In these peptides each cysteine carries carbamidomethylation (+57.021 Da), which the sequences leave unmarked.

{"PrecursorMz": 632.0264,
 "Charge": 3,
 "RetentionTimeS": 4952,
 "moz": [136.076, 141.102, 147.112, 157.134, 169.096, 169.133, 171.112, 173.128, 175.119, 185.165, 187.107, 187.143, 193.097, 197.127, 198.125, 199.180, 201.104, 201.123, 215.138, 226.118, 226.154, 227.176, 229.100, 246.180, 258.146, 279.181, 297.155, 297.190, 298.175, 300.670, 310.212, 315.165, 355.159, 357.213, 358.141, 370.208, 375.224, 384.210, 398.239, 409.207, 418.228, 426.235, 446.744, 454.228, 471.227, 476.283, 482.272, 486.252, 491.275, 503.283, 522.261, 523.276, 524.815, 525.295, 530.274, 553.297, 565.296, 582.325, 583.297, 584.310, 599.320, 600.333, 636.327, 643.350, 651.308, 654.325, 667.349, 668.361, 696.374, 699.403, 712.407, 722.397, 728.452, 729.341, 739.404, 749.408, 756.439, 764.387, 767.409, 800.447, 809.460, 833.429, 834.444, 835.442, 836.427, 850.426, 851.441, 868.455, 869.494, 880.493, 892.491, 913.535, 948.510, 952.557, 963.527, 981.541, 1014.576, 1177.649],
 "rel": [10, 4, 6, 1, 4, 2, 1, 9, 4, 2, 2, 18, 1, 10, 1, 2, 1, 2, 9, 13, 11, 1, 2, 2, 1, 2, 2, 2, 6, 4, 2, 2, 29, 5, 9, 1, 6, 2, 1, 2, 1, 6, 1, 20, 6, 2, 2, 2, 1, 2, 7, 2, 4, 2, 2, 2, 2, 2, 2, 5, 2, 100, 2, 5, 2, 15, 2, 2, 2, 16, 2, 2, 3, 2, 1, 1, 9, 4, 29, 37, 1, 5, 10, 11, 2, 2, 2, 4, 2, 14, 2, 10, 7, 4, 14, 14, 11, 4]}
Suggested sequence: APKPMELLTITVPQEVK
Estimated confidence: 99%
Calculated mass: 1893.0645 Da | Error: -3.8 ppm | Share of listed intensity explained: 76% | Bonds covered: 13 of 16 | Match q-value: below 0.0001 | Measured neutral mass: 1893.057 Da | Residues the ladder does not order: A1-P2, P4-E6
Fragment assignments:
141.102 a2
147.112 y1
169.096 b2
169.133 int. VP-28
173.128 int. TV-28
187.143 int. LT-28
197.127 int. VP
198.125 int. PQ-28
199.180 int. LL-28
201.104 int. PM-28
201.123 int. TV
215.138 int. LT
226.118 int. PQ
226.154 int. PK
227.176 int. LL
229.100 int. PM
246.180 y2
279.181 b3-18
297.190 b3
298.175 int. TVP
300.670 y5(2+)
355.159 int. PQE
357.213 y3-18
358.141 int. PME
375.224 y3
384.210 b7(2+)
426.235 int. TVPQ
454.228 int. VPQE
471.227 int. PMEL
482.272 b9-18(2+)
486.252 y4-17
491.275 b9(2+)
503.283 y4
582.325 y5-18
584.310 int. PMELL
600.333 y5
654.325 b6
696.374 int. PKPMEL
699.403 y6
749.408 b7-18
767.409 b7
800.447 y7
880.493 b8
913.535 y8
963.527 b9-18
981.541 b9
1014.576 y9
1177.649 b11-18
Probable second peptide in the scan: FRPELLITVGYTDEKIEPSYR, 4+, precursor 632.34. Ions: y1 175.119, b4 530.274, b5 643.350, y5 651.308, b6 756.439, y6 764.387, y7 892.491

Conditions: This one is from Streptococcus mutans serotype C. Sample conditions: material: cytoplasmic membrane; medium: Terleckyj defined medium; genotype: srtA deletion. The digest was prepared with trypsin. Note that the instrument was Q Exactive HF.